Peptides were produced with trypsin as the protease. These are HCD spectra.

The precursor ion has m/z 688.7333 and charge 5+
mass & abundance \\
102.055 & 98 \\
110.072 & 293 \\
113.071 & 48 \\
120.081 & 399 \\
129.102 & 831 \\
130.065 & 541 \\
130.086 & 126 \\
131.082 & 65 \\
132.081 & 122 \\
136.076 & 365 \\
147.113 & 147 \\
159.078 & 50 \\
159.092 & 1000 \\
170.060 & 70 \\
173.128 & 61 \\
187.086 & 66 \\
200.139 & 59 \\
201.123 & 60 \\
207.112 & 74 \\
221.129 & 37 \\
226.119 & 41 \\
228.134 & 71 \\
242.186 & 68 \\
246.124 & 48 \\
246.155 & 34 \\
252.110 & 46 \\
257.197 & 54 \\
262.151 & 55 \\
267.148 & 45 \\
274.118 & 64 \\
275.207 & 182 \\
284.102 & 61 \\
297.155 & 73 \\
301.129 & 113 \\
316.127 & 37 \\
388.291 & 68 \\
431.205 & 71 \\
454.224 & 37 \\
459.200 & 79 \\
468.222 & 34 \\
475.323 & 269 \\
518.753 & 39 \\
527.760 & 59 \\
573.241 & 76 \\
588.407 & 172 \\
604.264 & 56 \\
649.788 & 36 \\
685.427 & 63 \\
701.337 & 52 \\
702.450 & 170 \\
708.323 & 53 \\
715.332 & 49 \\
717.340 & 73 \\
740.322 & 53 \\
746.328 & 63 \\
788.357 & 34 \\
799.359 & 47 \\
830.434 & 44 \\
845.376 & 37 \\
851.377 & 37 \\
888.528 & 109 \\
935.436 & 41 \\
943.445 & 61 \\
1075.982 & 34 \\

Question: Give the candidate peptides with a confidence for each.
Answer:
1. GTYHNKSFFTDDDKQDHLSWEWNLSIKK - very strong

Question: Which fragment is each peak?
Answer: 159.092 imm W | 129.102 y(1)-H2O | 120.081 imm F | 136.076 imm Y | 110.072 imm H | 475.323 y(4) | 275.207 y(2) | 588.407 y(5) | 702.450 y(6) | 147.113 y(1) | 130.086 y(1)-NH3 | 301.129 internal-YH | 888.528 y(7) | 102.055 imm E | 459.200 b(4) | 573.241 b(5) | 228.134 internal-NL | 431.205 a(4) | 242.186 internal-IK | 388.291 y(3) | 131.082 a(2) | 274.118 internal-SW | 746.328 b(19)³⁺ | 685.427 y(6)-NH3 | 173.128 internal-LS-CO | 201.123 internal-LS | 200.139 internal-NL-CO | 257.197 y(2)-H2O | 701.337 b(6) | 159.078 b(2) | 246.124 internal-SW-CO | 252.110 internal-HN | 935.436 b(8) | 851.377 b(21)³⁺ | 316.127 internal-WE | 649.788 b(11)²⁺ | 468.222 b(8)²⁺

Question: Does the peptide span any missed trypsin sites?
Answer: 3: after K6, K14 and K27.

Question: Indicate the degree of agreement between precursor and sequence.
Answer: The theoretical m/z is 688.7327, which gives an error of +0.9 ppm.

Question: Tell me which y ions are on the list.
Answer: y1, y2, y3, y4, y5, y6 and y7.